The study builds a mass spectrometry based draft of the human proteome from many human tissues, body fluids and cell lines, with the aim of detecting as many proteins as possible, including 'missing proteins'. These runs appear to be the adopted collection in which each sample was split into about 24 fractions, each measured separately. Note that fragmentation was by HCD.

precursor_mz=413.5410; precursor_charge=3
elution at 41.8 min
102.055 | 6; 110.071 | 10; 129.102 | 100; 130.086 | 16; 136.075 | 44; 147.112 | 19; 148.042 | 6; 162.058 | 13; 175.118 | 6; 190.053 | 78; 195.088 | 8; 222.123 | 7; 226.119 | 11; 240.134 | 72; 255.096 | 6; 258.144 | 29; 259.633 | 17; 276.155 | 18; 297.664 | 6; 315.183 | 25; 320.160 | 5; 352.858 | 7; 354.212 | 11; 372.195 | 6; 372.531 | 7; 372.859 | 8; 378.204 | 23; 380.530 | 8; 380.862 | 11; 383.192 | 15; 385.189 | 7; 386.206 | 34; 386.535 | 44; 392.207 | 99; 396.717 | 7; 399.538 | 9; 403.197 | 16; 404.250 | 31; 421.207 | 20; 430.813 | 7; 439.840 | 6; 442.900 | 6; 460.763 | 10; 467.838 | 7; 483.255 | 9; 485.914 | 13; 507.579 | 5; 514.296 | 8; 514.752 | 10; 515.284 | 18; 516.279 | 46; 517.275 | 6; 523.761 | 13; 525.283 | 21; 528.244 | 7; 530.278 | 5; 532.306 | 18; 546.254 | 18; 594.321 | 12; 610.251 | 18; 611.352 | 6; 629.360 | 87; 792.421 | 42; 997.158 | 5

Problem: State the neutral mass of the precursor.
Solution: Neutral mass: 1237.601 Da; formula: (m/z − 1.00728) × 3.

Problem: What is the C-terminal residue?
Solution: Lysine, K.

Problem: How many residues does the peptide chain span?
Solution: The peptide has 9 residues.

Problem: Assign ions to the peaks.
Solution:
147.112  y1+ +K
276.155  y2+ +E
404.250  y3+ +K
532.306  y4+ +Q
629.360  y5+ +P
315.183  y5++
792.421  y6+ +Y
396.717  y6++
460.763  y7++ +K
525.283  y8++ +E
190.053  b1+ +(ac)-M(ox)
610.251  b4+ +EKY
129.102  y1-H2O+
130.086  y1-NH3+
258.144  y2-H2O+
514.296  y4-H2O+
515.284  y4-NH3+
611.352  y5-H2O+
516.279  y8-H2O++
255.096  b2-CH4SO+
383.192  b3-CH4SO+
546.254  b4-CH4SO+
162.058  a1+
392.207  parent-CH4SO+++
226.119  int. PQ
354.212  int. PQK
403.197  int. EKY-H2O
421.207  int. EKY
483.255  int. PQKE
517.275  int. KYPQ
102.055  Imm-E
136.075  Imm-Y

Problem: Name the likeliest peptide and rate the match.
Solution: (ac)-M(ox)EKYPQKEK
Est. probability: 0.99

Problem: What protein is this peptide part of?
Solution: Beta/gamma crystallin domain-containing protein 1 (CRYBG1, Q9Y4K1), residues 1330 to 1338.